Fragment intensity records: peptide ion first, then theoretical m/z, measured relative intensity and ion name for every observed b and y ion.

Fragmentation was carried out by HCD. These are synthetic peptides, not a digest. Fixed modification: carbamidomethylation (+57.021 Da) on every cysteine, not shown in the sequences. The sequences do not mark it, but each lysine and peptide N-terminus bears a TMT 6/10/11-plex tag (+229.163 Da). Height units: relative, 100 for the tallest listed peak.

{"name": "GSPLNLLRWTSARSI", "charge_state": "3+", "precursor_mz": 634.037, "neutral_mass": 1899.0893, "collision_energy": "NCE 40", "m_z": [132.102, 219.134, 287.192, 374.224, 375.235, 446.272, 533.304, 540.840, 545.312, 584.361, 633.880, 698.403, 715.417, 727.919, 763.438, 763.944, 807.460, 811.488, 820.431, 924.572], "abundance": [12, 23, 15, 69, 12, 8, 15, 23, 4, 54, 19, 100, 8, 15, 19, 38, 12, 31, 54, 8], "assignment": ["y1", "y2", "b1", "b2", "y3", "y4", "y5", "b8++", "y9++", "b4", "b9++", "b5", "y12++", "b11++", "b12++", "y13++", "y14++", "b6", "y7", "b7"]}

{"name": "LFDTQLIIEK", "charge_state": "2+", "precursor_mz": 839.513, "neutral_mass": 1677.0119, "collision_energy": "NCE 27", "m_z": [343.254, 376.276, 490.323, 505.318, 605.350, 618.402, 706.397, 731.486, 834.456, 844.570, 947.540, 972.629, 1060.624, 1073.677, 1173.708, 1188.704, 1302.751, 1335.772], "abundance": [45, 51, 17, 34, 100, 40, 11, 30, 16, 15, 26, 8, 25, 46, 15, 10, 13, 20], "assignment": ["b1", "y1", "b2", "y2", "b3", "y3", "b4", "y4", "b5", "y5", "b6", "y6", "b7", "y7", "b8", "y8", "b9", "y9"]}

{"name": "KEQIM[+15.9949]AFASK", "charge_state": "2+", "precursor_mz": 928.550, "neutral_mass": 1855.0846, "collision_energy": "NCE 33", "m_z": [376.276, 463.308, 534.345, 587.428, 681.413, 697.399, 716.471, 752.450, 844.529, 899.486, 957.613, 1104.649, 1140.628, 1175.686, 1269.671, 1322.754, 1393.791, 1480.823], "abundance": [100, 88, 79, 90, 46, 13, 61, 51, 71, 20, 66, 10, 13, 16, 14, 19, 9, 9], "assignment": ["y1", "y2", "y3", "b1", "y4", "b8++", "b2", "y5", "b3", "y6", "b4", "b5", "y8", "b6", "y9", "b7", "b8", "b9"]}